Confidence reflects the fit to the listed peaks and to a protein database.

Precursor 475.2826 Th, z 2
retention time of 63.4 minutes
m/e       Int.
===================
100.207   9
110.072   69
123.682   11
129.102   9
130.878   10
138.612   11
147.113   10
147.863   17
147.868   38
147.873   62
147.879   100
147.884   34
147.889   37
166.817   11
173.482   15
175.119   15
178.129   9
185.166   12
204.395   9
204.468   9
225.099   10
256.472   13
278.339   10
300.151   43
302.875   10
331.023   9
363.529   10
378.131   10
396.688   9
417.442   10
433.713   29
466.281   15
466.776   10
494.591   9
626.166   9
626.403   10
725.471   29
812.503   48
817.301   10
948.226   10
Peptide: HSVAGLPIR
Estimated confidence: 55%
Alternative assignments: HSGLPVALR (confidence 40%)
Another sequence also explains some of the peaks.
Peaks accounted for (best match): 110.072 (immonium H), 175.119 (y1), 225.099 (b2), 466.281 (p-H2O++), 466.776 (p-NH3++), 626.403 (y6), 725.471 (y7), 812.503 (y8)

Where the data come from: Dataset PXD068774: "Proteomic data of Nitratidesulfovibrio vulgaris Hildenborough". Organism(s): Nitratidesulfovibrio vulgaris str. Hildenborough. Experimental condition: strain: Hildenborough DSM 644; material: whole cell pellet; treatment: no sulfamethoxazole; dose: 0 µM; medium: hydrogen, acetate, sulfate; time: day 31, late stationary phase; extract: tryptic digest of crude extract. Protein cleavage by trypsin. MS instrument: Orbitrap Fusion | fragmentation: HCD.